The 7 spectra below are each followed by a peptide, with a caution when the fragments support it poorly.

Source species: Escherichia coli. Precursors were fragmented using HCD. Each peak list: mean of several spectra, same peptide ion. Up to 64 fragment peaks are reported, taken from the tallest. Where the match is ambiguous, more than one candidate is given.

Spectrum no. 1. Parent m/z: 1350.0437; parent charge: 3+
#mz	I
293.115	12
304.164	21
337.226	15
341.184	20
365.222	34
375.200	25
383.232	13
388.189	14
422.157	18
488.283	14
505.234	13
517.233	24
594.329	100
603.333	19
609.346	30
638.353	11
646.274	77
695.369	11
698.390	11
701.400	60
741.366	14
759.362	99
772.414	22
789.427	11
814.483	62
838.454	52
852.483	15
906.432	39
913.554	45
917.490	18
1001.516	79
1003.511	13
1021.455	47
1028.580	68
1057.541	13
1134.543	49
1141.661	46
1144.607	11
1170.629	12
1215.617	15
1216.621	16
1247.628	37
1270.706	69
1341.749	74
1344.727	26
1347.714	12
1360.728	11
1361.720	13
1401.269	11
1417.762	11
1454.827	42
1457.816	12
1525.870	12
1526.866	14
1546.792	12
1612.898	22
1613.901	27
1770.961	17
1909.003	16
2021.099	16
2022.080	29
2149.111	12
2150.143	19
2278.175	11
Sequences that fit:
- Q[Gln->pyro-Glu]LYEELFDLLLPHLEALQ[Deamidated]QSASALAELDVLVNLAER - possible
- Q[Gln->pyro-Glu]LYEELFDLLLPHLEALQQ[Deamidated]SASALAELDVLVNLAER - possible
Fragment matches, assuming the first:
mz,ion
293.12,YE internal
304.16,y2
375.20,y3
388.19,b3
422.16,YEE internal
488.28,y4
505.23,ELFD internal
517.23,b4
646.27,b5
701.40,y6
759.36,b6
814.48,y7
906.43,b7
913.55,y8
1021.46,b8
1028.58,y9
1134.54,b9
1141.66,y10
1247.63,b10
1270.71,y11
1341.75,y12
1344.73,y25²⁺
1360.73,b11
1361.72,b11 isotope
1401.27,y26²⁺
1454.83,y13
1457.82,y27²⁺
1525.87,y14
1526.87,y14 isotope
1612.90,y15
1613.90,y15 isotope
1770.96,y17
2021.10,b17
2022.08,b17 isotope
2150.14,b18
2278.18,b19

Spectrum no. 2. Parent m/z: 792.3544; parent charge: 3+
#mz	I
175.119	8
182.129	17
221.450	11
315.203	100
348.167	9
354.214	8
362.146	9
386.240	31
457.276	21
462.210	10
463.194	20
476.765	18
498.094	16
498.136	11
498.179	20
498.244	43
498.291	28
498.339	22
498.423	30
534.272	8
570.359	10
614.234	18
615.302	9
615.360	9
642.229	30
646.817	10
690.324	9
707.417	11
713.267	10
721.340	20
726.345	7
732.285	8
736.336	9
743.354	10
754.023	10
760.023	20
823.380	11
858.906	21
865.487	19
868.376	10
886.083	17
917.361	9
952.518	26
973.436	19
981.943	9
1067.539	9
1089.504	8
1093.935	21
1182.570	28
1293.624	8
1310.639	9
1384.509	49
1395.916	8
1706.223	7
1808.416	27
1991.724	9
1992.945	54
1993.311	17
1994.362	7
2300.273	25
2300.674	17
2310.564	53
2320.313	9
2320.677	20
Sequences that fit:
- QVH[Phospho]DVAGFMQDDSGTHLAAPAK - confident
Fragment matches:
mz,ion
315.20,y3
354.21,y7²⁺
386.24,y4
457.28,y5
476.77,y10²⁺
534.27,y11²⁺
570.36,y6
642.23,b5-NH3
646.82,y13-H2O²⁺
707.42,y7
713.27,b6-NH3
721.34,y14²⁺
823.38,y16²⁺
858.91,y17²⁺
865.49,y9
917.36,b8-NH3
952.52,y10
1067.54,y11
1182.57,y12
1293.62,y13-NH3
1310.64,y13

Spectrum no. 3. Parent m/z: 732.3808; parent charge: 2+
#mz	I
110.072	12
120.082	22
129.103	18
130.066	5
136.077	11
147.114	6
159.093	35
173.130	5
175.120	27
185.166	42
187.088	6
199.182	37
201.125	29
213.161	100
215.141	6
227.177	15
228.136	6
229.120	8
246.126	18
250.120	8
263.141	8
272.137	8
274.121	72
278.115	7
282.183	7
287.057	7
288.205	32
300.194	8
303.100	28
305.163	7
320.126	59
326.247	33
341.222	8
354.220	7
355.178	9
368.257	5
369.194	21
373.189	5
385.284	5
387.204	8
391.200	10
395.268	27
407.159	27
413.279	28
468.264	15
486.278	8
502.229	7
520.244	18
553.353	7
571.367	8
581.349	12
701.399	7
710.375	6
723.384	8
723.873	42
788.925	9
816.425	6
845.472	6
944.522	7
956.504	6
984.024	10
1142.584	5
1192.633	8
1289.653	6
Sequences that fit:
- RDGWLAGVTWFR - probable
Fragment matches:
mz,ion
120.08,F immonium
159.09,W immonium
175.12,y1
272.14,b2
305.16,y2-NH3
723.38,precursor-H2O²⁺
723.87,precursor-NH3²⁺
956.50,b9
1142.58,b10
1192.63,y10
1289.65,b11

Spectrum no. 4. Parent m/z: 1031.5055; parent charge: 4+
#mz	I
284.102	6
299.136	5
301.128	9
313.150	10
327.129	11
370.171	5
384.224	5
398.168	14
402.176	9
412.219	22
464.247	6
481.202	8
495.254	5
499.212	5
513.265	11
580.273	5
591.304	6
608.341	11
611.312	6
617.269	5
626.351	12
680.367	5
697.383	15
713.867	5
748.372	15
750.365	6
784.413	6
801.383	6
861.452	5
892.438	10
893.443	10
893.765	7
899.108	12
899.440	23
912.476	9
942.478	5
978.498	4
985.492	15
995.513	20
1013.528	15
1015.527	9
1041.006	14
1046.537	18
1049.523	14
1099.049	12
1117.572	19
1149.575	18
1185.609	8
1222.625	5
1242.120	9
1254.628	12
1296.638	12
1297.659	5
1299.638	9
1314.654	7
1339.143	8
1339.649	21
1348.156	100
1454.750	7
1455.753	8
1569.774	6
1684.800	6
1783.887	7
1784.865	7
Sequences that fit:
- PTNVTLASGATWN[Deamidated]IPDN[Deamidated]ATVQSVVDDLSHAGQIHFTSTR - confident
Fragment matches:
mz,ion
313.15,b3
384.22,a4
412.22,b4
464.25,y4
495.25,y8²⁺
513.27,b5
608.34,b6-H2O
611.31,y5
626.35,b6
680.37,b7-NH3
697.38,b7
748.37,y6
784.41,b8
861.45,y7
892.44,y16²⁺
899.44,y25³⁺
912.48,b10
985.49,y18²⁺
995.51,b11-H2O
1013.53,b11
1041.01,y19-NH3²⁺
1046.54,y9
1049.52,y19²⁺
1099.05,y20²⁺
1117.57,y10
1149.58,y21²⁺
1254.63,y11
1296.64,b13-H2O
1297.66,b13-H2O isotope
1339.65,y25-H2O²⁺
1454.75,y13
1455.75,y13 isotope
1569.77,y14
1684.80,y15
1783.89,y16
1784.87,y16 isotope

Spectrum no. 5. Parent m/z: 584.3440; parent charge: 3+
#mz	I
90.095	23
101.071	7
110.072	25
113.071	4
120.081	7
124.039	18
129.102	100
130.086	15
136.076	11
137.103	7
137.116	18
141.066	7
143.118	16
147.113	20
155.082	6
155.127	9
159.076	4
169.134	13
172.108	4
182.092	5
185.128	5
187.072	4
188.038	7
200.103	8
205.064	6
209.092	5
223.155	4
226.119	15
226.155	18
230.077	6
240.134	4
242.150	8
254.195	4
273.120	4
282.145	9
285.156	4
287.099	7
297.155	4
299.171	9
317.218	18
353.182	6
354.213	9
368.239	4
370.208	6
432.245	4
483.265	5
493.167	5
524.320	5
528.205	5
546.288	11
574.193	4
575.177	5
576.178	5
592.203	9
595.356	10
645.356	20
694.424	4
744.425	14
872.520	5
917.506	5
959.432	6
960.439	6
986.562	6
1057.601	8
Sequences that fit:
- PKQAVAVANKVVNDGIK - confident
Fragment matches:
mz,ion
101.07,Q immonium
129.10,y1-H2O
130.09,y1-NH3
147.11,y1
226.16,b2
242.15,AVA internal
285.16,VAN internal
287.10,NDG internal
299.17,QAV internal
317.22,y3
354.21,b3
370.21,QAVA internal
432.25,y4
524.32,b5
546.29,y5
595.36,b6
645.36,y6
694.42,b7
744.43,y7
872.52,y8
986.56,y9
1057.60,y10

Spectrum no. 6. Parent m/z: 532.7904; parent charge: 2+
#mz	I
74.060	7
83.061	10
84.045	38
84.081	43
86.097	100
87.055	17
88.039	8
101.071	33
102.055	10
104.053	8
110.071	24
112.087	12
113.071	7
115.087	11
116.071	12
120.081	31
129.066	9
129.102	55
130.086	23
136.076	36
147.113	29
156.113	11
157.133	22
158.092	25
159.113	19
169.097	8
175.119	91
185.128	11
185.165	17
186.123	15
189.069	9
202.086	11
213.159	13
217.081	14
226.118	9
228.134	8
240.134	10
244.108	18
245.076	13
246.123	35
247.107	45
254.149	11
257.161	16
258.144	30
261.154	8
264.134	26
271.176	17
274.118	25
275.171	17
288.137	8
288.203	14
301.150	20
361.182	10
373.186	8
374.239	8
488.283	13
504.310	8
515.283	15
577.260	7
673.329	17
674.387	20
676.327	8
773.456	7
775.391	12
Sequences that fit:
- QYVSVNVQK - confident
Fragment matches:
mz,ion
84.05,Q-NH3 immonium
84.08,K-NH3 immonium
87.06,N immonium
101.07,a1
129.10,y1-H2O
130.09,y1-NH3
136.08,Y immonium
147.11,y1
257.16,y2-H2O
258.14,y2-NH3
264.13,a2
274.12,b2-H2O
275.17,y2
301.15,SVN internal
373.19,b3-H2O
374.24,y3
488.28,y4
673.33,b6-H2O
674.39,y6
773.46,y7

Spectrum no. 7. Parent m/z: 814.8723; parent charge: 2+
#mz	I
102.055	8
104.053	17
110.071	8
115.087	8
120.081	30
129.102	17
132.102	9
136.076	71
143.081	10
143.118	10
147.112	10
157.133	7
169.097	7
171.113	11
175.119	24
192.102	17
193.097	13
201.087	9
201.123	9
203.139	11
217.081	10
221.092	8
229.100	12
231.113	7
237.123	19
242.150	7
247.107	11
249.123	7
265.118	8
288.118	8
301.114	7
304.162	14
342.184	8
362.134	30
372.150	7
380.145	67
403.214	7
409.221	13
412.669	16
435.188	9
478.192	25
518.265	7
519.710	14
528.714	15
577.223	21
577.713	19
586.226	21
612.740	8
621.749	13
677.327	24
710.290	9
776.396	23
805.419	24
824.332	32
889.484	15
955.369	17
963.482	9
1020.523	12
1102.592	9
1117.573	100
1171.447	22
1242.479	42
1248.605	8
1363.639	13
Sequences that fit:
- Q[Gln->pyro-Glu]FHEANNMTDALAAL - confident
Fragment matches:
mz,ion
102.06,E immonium
104.05,M immonium
110.07,H immonium
120.08,F immonium
132.10,y1
203.14,y2
231.11,a2
288.12,TDA internal
412.67,b7²⁺
478.19,b8²⁺
519.71,b9-H2O²⁺
528.71,b9²⁺
577.22,b10-H2O²⁺
577.71,b10-NH3²⁺
586.23,b10²⁺
612.74,b11-H2O²⁺
621.75,b11²⁺
710.29,b6
805.42,y8
824.33,b7
955.37,b8
1171.45,b10
1242.48,b11